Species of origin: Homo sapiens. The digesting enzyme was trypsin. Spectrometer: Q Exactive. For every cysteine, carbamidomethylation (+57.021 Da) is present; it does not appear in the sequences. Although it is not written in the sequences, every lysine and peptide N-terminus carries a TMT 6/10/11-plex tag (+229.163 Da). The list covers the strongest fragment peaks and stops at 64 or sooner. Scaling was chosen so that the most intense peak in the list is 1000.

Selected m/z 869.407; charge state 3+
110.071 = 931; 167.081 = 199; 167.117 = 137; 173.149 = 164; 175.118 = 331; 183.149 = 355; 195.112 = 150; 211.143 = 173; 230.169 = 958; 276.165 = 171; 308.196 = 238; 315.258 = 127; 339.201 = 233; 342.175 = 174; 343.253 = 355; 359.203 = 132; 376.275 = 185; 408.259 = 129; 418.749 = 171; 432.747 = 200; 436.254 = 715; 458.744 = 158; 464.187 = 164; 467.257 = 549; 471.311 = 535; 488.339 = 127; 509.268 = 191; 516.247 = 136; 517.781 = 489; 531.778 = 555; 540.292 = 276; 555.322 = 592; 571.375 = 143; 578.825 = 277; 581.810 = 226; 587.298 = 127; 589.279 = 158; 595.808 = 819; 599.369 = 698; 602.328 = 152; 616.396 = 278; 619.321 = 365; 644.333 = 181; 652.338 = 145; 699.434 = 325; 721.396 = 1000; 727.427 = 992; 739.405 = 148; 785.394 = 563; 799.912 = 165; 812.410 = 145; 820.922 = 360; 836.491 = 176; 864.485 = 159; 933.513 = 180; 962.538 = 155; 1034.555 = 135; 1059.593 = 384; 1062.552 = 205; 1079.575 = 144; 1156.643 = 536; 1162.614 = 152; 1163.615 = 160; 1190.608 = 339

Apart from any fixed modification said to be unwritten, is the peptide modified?
Yes. Modification entry: phosphorylation on S6, phosphorylation on S14 and oxidation on M17.

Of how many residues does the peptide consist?
A total of 19 residues.

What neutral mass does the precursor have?
That works out to 2605.199 Da: (m/z − 1.00728) × 3.

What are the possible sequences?
  LQQQHS[Phospho]EQPPLQPS[Phospho]PVM[Oxidation]TR (firm, 99%)

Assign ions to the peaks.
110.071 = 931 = immonium H; 167.081 = 199 = unassigned; 167.117 = 137 = internal-PP-CO; 173.149 = 164 = unassigned; 175.118 = 331 = y1+; 183.149 = 355 = internal-PL-CO; 195.112 = 150 = internal-PP; 211.143 = 173 = internal-PL; 230.169 = 958 = cleaved tag; 276.165 = 171 = y2+; 308.196 = 238 = internal-PPL; 315.258 = 127 = a1+; 339.201 = 233 = internal-PLQ; 342.175 = 174 = unassigned; 343.253 = 355 = b1+; 359.203 = 132 = y3-CH4SO+; 376.275 = 185 = unassigned; 408.259 = 129 = unassigned; 418.749 = 171 = unassigned; 432.747 = 200 = b5++; 436.254 = 715 = internal-QPPL; 458.744 = 158 = unassigned; 464.187 = 164 = unassigned; 467.257 = 549 = b6-H3PO4++; 471.311 = 535 = b2+; 488.339 = 127 = unassigned; 509.268 = 191 = unassigned; 516.247 = 136 = b6++; 517.781 = 489 = unassigned; 531.778 = 555 = b7-H3PO4++; 540.292 = 276 = unassigned; 555.322 = 592 = y5-CH4SO+; 571.375 = 143 = a3+; 578.825 = 277 = unassigned; 581.810 = 226 = unassigned; 587.298 = 127 = unassigned; 589.279 = 158 = unassigned; 595.808 = 819 = b8-H3PO4++; 599.369 = 698 = b3+; 602.328 = 152 = unassigned; 616.396 = 278 = unassigned; 619.321 = 365 = y5+; 644.333 = 181 = b9-H3PO4++; 652.338 = 145 = unassigned; 699.434 = 325 = a4+; 721.396 = 1000 = unassigned; 727.427 = 992 = b4+; 739.405 = 148 = unassigned; 785.394 = 563 = y7-H3PO4+; 799.912 = 165 = unassigned; 812.410 = 145 = unassigned; 820.922 = 360 = unassigned; 836.491 = 176 = a5+; 864.485 = 159 = b5+; 933.513 = 180 = b6-H3PO4+; 962.538 = 155 = unassigned; 1034.555 = 135 = unassigned; 1059.593 = 384 = unassigned; 1062.552 = 205 = b7-H3PO4+; 1079.575 = 144 = unassigned; 1156.643 = 536 = unassigned; 1162.614 = 152 = unassigned; 1163.615 = 160 = unassigned; 1190.608 = 339 = b8-H3PO4+

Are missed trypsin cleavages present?
Zero missed sites.

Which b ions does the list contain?
b1, b2, b3, b4, b5 and b6.

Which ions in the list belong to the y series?
y1, y2 and y5.

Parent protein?
Torsin-1A-interacting protein 1 (TOR1AIP1, Q5JTV8), residues 130 to 148.